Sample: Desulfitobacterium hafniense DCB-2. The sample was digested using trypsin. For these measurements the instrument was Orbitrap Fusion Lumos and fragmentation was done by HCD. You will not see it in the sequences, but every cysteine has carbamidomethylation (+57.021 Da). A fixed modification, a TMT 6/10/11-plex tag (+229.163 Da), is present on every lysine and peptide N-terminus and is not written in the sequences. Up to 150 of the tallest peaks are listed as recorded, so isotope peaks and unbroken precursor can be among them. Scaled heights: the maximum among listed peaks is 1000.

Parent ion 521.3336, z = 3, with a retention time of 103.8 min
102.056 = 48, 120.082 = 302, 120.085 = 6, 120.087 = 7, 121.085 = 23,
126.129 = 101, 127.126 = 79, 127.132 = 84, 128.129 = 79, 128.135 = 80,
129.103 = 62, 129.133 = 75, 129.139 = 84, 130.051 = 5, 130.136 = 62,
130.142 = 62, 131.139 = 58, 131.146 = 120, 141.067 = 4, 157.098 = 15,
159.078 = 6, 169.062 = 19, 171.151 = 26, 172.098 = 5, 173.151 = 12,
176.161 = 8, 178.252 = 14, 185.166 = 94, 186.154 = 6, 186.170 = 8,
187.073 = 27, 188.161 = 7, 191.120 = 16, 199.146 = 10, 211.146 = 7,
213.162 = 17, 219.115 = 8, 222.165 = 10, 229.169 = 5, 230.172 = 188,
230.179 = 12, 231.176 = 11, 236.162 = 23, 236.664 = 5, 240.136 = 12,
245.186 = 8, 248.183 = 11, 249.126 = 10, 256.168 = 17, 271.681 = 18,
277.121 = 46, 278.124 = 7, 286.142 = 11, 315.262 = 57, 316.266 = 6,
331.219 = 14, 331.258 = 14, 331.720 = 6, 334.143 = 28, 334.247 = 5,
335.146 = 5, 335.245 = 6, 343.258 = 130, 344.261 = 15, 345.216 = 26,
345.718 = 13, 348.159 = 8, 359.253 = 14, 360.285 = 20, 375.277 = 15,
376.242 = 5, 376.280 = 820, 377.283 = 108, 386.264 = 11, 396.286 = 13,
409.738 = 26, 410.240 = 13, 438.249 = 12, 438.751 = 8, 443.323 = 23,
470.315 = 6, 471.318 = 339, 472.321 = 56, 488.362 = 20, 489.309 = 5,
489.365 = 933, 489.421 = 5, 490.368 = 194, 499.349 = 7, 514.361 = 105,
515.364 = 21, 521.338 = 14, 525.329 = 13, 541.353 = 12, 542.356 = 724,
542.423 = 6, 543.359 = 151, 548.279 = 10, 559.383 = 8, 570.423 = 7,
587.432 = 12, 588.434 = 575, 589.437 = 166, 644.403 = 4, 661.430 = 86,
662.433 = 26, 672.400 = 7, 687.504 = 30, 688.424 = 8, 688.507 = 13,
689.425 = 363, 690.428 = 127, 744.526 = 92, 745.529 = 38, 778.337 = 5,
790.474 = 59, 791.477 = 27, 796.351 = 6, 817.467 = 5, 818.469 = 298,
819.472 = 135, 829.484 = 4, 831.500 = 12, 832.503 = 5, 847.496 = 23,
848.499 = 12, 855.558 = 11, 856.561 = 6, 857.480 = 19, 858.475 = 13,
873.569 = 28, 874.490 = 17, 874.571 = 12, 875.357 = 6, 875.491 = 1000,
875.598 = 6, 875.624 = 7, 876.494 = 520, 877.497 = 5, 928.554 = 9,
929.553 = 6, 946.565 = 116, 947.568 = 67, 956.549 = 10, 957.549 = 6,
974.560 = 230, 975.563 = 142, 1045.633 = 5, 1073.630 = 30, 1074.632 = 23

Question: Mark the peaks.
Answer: 376.280 is y1; 489.365 is y2; 245.186 is y2++; 588.434 is y3; 687.504 is y4; 744.526 is y5; 873.569 is y6; 343.258 is b1; 471.318 is b2; 542.356 is b3; 689.425 is b4; 818.469 is b5; 875.491 is b6; 974.560 is b7; 1073.630 is b8; 359.253 is y1-NH3; 570.423 is y3-H2O; 855.558 is y6-H2O; 525.329 is b3-NH3; 672.400 is b4-NH3; 857.480 is b6-H2O; 956.549 is b7-H2O; 315.262 is a1; 443.323 is a2; 514.361 is a3; 661.430 is a4; 790.474 is a5; 847.496 is a6; 946.565 is a7; 1045.633 is a8; 521.338 is prec+++; 129.103 is internal GV-CO; 157.098 is internal GV; 159.078 is internal EG-CO; 169.062 is internal EG-H2O; 171.151 is internal VV-CO; 185.166 is internal VI-CO; 187.073 is internal EG; 191.120 is internal AF-CO; 199.146 is internal VV; 213.162 is internal VI; 219.115 is internal AF; 249.126 is internal FE-CO; 256.168 is internal GVV; 277.121 is internal FE; 286.142 is internal EGV; 334.143 is internal FEG; 348.159 is internal AFE; 102.056 is imm(E); 120.082 is imm(F); 230.172 is tag ion; 126.129 is tag reporter; 127.126 is tag reporter; 127.132 is tag reporter; 128.129 is tag reporter; 128.135 is tag reporter; 129.133 is tag reporter; 129.139 is tag reporter; 130.136 is tag reporter; 130.142 is tag reporter; 131.139 is tag reporter; 131.146 is tag reporter; 121.085 is imm(F) iso1; 186.170 is internal VI-CO iso1; 231.176 is tag ion iso1; 278.124 is internal FE iso1; 316.266 is a1 iso1; 335.146 is internal FEG iso1; 344.261 is b1 iso1; 377.283 is y1 iso1; 472.321 is b2 iso1; 490.368 is y2 iso1; 515.364 is a3 iso1; 543.359 is b3 iso1; 589.437 is y3 iso1; 662.433 is a4 iso1; 688.507 is y4 iso1; 690.428 is b4 iso1; 745.529 is y5 iso1; 791.477 is a5 iso1; 819.472 is b5 iso1; 848.499 is a6 iso1; 856.561 is y6-H2O iso1; 874.571 is y6 iso1; 876.494 is b6 iso1; 877.497 is b6 iso2; 947.568 is a7 iso1; 957.549 is b7-H2O iso1; 975.563 is b7 iso1; 1074.632 is b8 iso1

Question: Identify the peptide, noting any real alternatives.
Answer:
1. IQAFEGVVIK: 99%

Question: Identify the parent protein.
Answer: Large ribosomal subunit protein bL19 (rplS, B8FRL1), residues 39 to 48.

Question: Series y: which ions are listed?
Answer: y1, y2, y3, y4, y5 and y6.

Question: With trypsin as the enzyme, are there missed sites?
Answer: Missed sites: 0.